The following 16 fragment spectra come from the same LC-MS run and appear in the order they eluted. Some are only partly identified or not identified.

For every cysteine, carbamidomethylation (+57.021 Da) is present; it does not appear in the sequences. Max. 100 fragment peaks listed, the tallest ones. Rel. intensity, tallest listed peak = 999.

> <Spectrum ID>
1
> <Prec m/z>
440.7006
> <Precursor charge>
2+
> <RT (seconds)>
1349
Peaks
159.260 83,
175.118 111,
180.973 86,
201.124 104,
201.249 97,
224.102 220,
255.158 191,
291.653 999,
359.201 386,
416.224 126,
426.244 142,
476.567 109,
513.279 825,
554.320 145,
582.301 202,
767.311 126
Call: LSS[Phospho]PGPSR (firm, 99%)
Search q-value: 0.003
Matched peaks: y1 175.118, y3 359.201, y4 416.224, y5 513.279, y7 767.311, b2 201.124, y6-98 582.301, y6-98^2 291.653

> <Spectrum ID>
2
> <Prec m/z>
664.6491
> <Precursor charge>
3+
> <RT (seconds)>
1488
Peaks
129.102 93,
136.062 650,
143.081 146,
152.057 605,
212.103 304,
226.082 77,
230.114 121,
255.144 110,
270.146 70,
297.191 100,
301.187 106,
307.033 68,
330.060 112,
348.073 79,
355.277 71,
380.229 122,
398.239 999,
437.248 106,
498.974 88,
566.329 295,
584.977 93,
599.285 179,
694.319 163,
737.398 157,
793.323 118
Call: AASAPAKGT[Phospho]PGKGAT[Phospho]PAPPGK (good, 85%)
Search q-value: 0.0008
Matched peaks: y3 301.187, y4 398.239, y6 566.329, b2 143.081, b3 230.114, y1-18 129.102, y4-18 380.229, b3-18 212.103, b9-98 737.398, internal PAK 297.191

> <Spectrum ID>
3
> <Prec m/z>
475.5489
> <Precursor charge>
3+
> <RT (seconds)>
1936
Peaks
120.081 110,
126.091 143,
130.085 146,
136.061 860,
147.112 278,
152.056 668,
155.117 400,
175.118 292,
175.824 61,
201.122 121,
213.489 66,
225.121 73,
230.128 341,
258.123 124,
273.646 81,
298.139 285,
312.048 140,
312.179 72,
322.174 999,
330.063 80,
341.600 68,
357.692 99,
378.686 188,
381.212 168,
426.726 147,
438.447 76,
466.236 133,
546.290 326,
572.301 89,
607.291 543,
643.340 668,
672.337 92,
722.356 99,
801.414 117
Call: S[Phospho]LDDLSAPPHHR (fair, 75%); else SLDDLS[Phospho]APPHHR (speculative, 25%)
Same sequence; the site is what is uncertain.
Matched peaks for the first candidate: y1 175.118, y2 312.179, y3^2 225.121, y4 546.290, y4^2 273.646, y5 643.340, y5^2 322.174, y6^2 357.692, y7 801.414, b3-98 298.139

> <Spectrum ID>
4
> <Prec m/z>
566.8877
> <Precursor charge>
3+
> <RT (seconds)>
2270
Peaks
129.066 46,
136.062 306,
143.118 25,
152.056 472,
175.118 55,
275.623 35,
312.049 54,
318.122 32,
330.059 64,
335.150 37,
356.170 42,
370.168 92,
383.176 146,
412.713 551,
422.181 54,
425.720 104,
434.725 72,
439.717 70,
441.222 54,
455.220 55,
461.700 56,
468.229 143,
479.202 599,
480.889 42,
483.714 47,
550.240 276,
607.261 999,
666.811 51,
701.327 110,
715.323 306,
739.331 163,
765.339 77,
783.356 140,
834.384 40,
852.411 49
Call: TS[Phospho]CRLS[Phospho]GGLGAGSCR (tentative, 55%); else T[Phospho]SCRLS[Phospho]GGLGAGSCR (speculative, 30%); else T[Phospho]S[Phospho]CRLSGGLGAGSCR (speculative, 10%)
Same sequence; the site is what is uncertain.
Matched peaks for the first candidate: y1 175.118, y2 335.150, y3 422.181, y4 479.202, y5 550.240, y5^2 275.623, y6 607.261, y9 834.384, y2-17 318.122, y13-98^2 666.811

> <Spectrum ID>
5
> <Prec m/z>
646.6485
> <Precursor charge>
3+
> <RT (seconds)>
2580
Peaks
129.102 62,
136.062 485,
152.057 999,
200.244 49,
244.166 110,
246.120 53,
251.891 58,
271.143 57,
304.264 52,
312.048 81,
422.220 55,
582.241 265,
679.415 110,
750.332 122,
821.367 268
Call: HGGVCAPAAVATS[Phospho]PPGAIPK (fair, 80%); else HGGVCAPAAVAT[Phospho]SPPGAIPK (speculative, 10%)
Same sequence; the site is what is uncertain.
Matched peaks for the first candidate: y2 244.166, y7 679.415, b6 582.241, b8 750.332, b9 821.367, y1-18 129.102

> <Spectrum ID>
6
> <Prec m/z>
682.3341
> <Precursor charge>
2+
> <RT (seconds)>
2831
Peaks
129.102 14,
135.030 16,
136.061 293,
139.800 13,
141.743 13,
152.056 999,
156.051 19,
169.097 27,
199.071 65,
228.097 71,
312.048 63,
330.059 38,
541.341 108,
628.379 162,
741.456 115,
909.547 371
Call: TGS[Phospho]EPALSPAVVR (tentative, 50%); else T[Phospho]GSEPALSPAVVR (tentative, 40%)
Same sequence; the site is what is uncertain.
Matched peaks for the first candidate: y5 541.341, y6 628.379, y7 741.456, y9 909.547, b3-98 228.097

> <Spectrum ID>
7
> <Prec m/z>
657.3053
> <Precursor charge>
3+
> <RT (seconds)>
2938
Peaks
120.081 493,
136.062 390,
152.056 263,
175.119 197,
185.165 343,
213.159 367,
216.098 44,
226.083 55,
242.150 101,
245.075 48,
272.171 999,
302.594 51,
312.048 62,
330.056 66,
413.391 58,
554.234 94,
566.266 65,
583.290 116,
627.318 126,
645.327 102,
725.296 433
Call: VLLQASQDENFGNTT[Phospho]PR (fair, 75%); else VLLQASQDENFGNT[Phospho]TPR (speculative, 15%)
Same sequence; the site is what is uncertain.
Matched peaks for the first candidate: y1 175.119, y2 272.171, y4 554.234, y6 725.296, b2 213.159, y6-98 627.318, a2 185.165, internal SQ 216.098, internal LQ 242.150, internal DE 245.075, imm F 120.081

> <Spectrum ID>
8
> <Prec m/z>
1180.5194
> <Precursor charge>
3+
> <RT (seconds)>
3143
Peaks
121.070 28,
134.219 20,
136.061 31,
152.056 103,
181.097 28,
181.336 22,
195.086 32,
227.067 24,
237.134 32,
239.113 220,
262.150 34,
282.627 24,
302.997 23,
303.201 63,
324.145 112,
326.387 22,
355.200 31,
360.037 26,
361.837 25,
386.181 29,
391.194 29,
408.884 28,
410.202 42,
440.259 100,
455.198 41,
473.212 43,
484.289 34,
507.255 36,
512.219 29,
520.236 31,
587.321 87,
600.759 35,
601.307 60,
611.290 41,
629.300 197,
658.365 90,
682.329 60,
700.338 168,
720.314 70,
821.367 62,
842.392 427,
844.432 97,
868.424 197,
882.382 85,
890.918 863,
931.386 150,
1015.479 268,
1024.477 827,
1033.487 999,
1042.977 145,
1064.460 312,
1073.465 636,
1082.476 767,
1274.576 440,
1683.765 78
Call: APVSS[Phospho]TESVIQSNT[Phospho]PTPPPSQPLNETAEEESR (speculative, 20%); else APVSSTES[Phospho]VIQSNT[Phospho]PTPPPSQPLNETAEEESR (speculative, 10%); else APVSS[Phospho]TESVIQSNTPT[Phospho]PPPSQPLNETAEEESR (speculative, 10%); else APVSST[Phospho]ESVIQSNT[Phospho]PTPPPSQPLNETAEEESR (speculative, 10%)
Same sequence; the site is what is uncertain.
Matched peaks for the first candidate: y2 262.150, y3 391.194, y4 520.236, y6 720.314, y7 821.367, y9 1064.460, y11 1274.576, y15 1683.765, y15^2 842.392, y16^2 890.918, b4 355.200, internal PPSQ 410.202, internal PPPSQ 507.255

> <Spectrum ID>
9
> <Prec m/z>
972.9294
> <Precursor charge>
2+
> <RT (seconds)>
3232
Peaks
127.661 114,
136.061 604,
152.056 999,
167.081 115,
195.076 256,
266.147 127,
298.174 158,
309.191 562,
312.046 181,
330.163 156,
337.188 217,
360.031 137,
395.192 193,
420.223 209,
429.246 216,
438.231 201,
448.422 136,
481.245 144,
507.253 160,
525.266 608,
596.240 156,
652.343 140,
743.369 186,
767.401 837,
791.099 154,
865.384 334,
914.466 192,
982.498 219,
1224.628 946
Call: AS[Phospho]PVTSPAAAFPTAS[Phospho]PANK (fair, 65%); else ASPVTS[Phospho]PAAAFPTAS[Phospho]PANK (speculative, 15%); else ASPVT[Phospho]SPAAAFPTAS[Phospho]PANK (speculative, 5%)
Same sequence; the site is what is uncertain.
Matched peaks for the first candidate: y4 429.246, y5 596.240, y8 865.384, y8-98 767.401, y9-98 914.466, y13-98 1224.628, b4-98 337.188, b5-98 438.231, b6-98 525.266, b11-98 982.498, internal PVT 298.174

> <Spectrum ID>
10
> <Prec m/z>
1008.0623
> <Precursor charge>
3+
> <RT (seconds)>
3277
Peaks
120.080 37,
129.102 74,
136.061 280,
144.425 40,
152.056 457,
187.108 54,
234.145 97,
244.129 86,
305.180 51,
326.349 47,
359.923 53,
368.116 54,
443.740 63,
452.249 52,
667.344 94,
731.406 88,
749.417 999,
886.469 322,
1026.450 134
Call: SGVSS[Phospho]DNEDDDDEEDGNYLHPSLFASK (tentative, 45%); else SGVS[Phospho]SDNEDDDDEEDGNYLHPSLFASK (speculative, 35%)
Same sequence; the site is what is uncertain.
Matched peaks for the first candidate: y2 234.145, y3 305.180, y4 452.249, y7 749.417, y8 886.469, y8^2 443.740, y12^2 667.344, y18^2 1026.450, b3 244.129, y1-18 129.102, y7-18 731.406, internal VS 187.108, imm F 120.080

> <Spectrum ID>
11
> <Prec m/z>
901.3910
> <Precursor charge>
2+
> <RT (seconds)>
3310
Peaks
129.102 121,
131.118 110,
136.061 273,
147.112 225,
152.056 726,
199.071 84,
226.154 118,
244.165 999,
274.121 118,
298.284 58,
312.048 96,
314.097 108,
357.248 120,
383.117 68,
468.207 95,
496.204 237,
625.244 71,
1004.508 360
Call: ICS[Phospho]EDIECSGLTIPK (fair, 80%); else ICSEDIECS[Phospho]GLTIPK (speculative, 5%)
Same sequence; the site is what is uncertain.
Matched peaks for the first candidate: y1 147.112, y2 244.165, y3 357.248, y9 1004.508, b2 274.121, y1-18 129.102, y2-18 226.154

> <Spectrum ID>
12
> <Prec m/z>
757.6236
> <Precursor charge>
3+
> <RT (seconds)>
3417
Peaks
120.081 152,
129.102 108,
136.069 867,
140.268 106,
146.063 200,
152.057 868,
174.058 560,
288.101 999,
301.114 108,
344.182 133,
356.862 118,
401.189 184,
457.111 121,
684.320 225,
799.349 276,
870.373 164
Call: [Acetyl]-MNISGSSCGS[Phospho]PNSADTSSDFK (tentative, 55%); else [Acetyl]-MNISGSS[Phospho]CGSPNSADTSSDFK (speculative, 10%); else [Acetyl]-MNISGS[Phospho]SCGSPNSADTSSDFK (speculative, 10%); else [Acetyl]-MNIS[Phospho]GSSCGSPNSADTSSDFK (speculative, 10%)
Same sequence; the site is what is uncertain.
Matched peaks for the first candidate: y6 684.320, y7 799.349, y8 870.373, b1 174.058, b2 288.101, b3 401.189, y1-18 129.102, a1 146.063, imm F 120.081

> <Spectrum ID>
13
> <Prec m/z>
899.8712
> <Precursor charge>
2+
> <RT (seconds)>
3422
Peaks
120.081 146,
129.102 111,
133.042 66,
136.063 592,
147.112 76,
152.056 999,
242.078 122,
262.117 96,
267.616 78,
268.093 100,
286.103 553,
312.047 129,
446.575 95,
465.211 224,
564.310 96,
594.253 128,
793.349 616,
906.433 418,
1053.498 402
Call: TS[Phospho]DFNTFLAQEGCTK (fair, 65%); else T[Phospho]SDFNTFLAQEGCTK (speculative, 30%)
Same sequence; the site is what is uncertain.
Matched peaks for the first candidate: y1 147.112, y4 465.211, y5 594.253, y7 793.349, y8 906.433, y9 1053.498, y1-18 129.102, b3-98 286.103, internal FN 262.117, imm F 120.081, imm C(cam) 133.042

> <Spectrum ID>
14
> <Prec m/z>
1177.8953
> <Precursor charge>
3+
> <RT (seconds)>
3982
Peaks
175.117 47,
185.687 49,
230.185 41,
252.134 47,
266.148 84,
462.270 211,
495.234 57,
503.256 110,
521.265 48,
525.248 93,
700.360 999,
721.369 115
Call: GAMPPAPVPAGTPAPPGPATMMPDGTLGLT[Phospho]PPTTER (tentative, 45%); else GAMPPAPVPAGTPAPPGPATMMPDGT[Phospho]LGLTPPTTER (speculative, 10%); else GAMPPAPVPAGT[Phospho]PAPPGPATMMPDGTLGLTPPTTER (speculative, 5%)
Same sequence; the site is what is uncertain.
Matched peaks for the first candidate: y1 175.117, y6 700.360, b6 525.248, b8 721.369, internal PPG 252.134, internal PPA 266.148, internal PPAPV 462.270

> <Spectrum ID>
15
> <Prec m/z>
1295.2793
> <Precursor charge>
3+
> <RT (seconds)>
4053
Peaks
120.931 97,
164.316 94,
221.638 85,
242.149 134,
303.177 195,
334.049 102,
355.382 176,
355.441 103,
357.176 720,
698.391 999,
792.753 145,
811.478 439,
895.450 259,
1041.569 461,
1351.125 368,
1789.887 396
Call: LQDISELLATGAGLSES[Phospho]EAEPDGDHNITELPQAVAGR (speculative, 20%); else LQDISELLATGAGLS[Phospho]ESEAEPDGDHNITELPQAVAGR (speculative, 20%); else LQDISELLAT[Phospho]GAGLSESEAEPDGDHNITELPQAVAGR (speculative, 10%); else LQDIS[Phospho]ELLATGAGLSESEAEPDGDHNITELPQAVAGR (speculative, 10%)
Same sequence; the site is what is uncertain.
Matched peaks for the first candidate: y3 303.177, y7 698.391, y8 811.478, y10 1041.569, y17 1789.887, y17^2 895.450, b2 242.149, b3 357.176

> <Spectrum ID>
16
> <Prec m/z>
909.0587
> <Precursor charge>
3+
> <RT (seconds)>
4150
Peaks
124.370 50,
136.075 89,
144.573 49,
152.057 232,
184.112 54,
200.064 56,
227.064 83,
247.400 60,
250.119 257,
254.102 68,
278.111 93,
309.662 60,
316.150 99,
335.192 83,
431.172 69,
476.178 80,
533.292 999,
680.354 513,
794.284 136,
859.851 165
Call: NYS[Phospho]EVIEVDESDVEEDIFPTTSK (speculative, 35%); else NYSEVIEVDES[Phospho]DVEEDIFPTTSK (speculative, 25%)
Same sequence; the site is what is uncertain.
Matched peaks for the first candidate: y3 335.192, y5 533.292, y6 680.354, b2 278.111, b4-98 476.178, a2 250.119, imm Y 136.075

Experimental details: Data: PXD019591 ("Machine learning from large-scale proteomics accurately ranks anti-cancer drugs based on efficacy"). Sample origin: Homo sapiens. Recorded for this sample: material: cancer cell line. enzyme=trypsin. The measurements were made on Q Exactive Plus.